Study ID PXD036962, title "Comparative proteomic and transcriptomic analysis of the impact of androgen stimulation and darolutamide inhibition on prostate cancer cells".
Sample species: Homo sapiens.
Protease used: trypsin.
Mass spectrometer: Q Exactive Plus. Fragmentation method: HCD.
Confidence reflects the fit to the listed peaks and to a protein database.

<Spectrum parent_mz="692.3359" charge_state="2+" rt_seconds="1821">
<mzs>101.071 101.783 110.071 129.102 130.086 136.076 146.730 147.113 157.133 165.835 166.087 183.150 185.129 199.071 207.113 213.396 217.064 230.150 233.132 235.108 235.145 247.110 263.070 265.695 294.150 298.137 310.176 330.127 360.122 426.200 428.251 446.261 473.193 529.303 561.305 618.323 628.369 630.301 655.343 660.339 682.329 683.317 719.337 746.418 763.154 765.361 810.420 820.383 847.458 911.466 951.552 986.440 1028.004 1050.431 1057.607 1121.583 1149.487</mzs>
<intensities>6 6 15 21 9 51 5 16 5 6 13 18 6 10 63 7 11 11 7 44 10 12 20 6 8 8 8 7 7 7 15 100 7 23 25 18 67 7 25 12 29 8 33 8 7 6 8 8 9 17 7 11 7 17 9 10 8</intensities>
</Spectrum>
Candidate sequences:
#1 M[Oxidation]DPLTKPM[Oxidation]QYK	99%
PTMs: oxidation on M1 and oxidation on M8
Elemental formula: C60H98N14O19S2
Explained intensity: 32%
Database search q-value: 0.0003
From protein: Ubiquitin carboxyl-terminal hydrolase 15 (USP15, Q9Y4E8)
Protein positions: 483-493
Protein's organism: Homo sapiens
Peak annotations:
- 147.113: y1 +K
- 310.176: y2 +Y
- 682.329: y5 +PM[Oxidation]Q
- 810.420: y6 +K
- 911.466: y7 +T
- 561.305: y9++ +PL
- 263.070: b2 +M[Oxidation]D
- 360.122: b3 +P
- 129.102: y1-H2O
- 130.086: y1-NH3
- 618.323: y5-CH4SO
- 746.418: y6-CH4SO
- 1057.607: y9-CH4SO
- 529.303: y9-CH4SO++
- 199.071: b2-CH4SO
- 660.339: p-CH4SO++
- 101.071: imm(Q)
- 136.076: imm(Y)